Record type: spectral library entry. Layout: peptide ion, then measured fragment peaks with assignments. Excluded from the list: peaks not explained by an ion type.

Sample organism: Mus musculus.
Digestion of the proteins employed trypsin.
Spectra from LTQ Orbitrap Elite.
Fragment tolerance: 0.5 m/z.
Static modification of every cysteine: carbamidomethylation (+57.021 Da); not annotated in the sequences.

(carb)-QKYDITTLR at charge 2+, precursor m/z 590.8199
172.05	98	b1
435.21	456	a3
445.21	91	b3-H2O
463.20	142	b3
490.34	352	y4
505.41	999	y8 2+
560.13	543	b4-H2O
578.07	409	b4
603.39	277	y5
674.30	123	b5-NH3
718.38	535	y6
719.48	234	y6 iso1
881.50	821	y7
882.49	257	y7 iso1
1009.52	206	y8
Certainty: 85%